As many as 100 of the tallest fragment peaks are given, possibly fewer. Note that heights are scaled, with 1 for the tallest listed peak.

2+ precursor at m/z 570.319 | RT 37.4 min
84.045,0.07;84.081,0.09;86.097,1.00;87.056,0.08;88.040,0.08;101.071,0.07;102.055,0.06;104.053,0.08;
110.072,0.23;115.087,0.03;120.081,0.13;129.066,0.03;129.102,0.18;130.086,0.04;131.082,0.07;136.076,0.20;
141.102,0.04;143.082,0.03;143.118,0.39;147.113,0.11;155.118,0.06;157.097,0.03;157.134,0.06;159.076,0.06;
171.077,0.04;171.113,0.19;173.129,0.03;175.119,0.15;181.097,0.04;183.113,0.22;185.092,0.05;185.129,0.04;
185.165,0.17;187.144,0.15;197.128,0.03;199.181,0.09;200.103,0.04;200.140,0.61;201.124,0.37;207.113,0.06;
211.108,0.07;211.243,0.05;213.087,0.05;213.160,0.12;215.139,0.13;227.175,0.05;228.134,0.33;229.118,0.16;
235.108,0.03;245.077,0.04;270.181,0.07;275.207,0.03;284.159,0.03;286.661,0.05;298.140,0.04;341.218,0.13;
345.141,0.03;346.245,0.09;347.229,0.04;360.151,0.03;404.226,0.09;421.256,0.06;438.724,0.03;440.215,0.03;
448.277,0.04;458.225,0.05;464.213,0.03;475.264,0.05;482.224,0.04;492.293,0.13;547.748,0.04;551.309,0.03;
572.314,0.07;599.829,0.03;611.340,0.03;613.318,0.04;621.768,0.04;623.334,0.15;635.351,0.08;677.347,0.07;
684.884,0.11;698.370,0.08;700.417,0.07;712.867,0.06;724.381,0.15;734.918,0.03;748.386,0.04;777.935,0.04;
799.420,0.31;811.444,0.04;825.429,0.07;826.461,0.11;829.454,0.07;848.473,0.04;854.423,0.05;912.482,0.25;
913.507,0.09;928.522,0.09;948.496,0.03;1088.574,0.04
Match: NLITSYTTVK, 0.99
Molecular formula: C51H86N12O17
Monoisotopic mass: 1138.6234 Da
Backbone bonds with an ion: 7 of 9
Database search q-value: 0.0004
From protein: Hydrolase (H16_A0619, Q0KE04)
Organism: Cupriavidus necator
Observed mass: 1138.623 Da
Order taken from the database: N1-L2, T8-V9
Fragment ions:
86.10,imm(L/I)
200.14,a2
228.13,b2
799.42,y7
136.08,imm(Y)
129.10,y1-18
341.22,b3
147.11,y1
84.08,imm(K-17)
698.37,y6
87.06,a1
211.11,b2-17
347.23,y3
448.28,y4
130.09,y1-17
611.34,y5

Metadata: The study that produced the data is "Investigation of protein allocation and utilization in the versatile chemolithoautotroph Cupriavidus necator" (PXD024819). The sample analysed here came from Cupriavidus necator H16. Conditions of this sample: strain: H16 (DSM 428); genome: GCA_000009285.2; material: whole cells; setting: chemostat steady state; medium: minimal medium, ammonium limitation (fructose carbon source); dilution rate: 0.20 per hour. The digestion used trypsin. Spectra were recorded on Q Exactive HF using HCD fragmentation.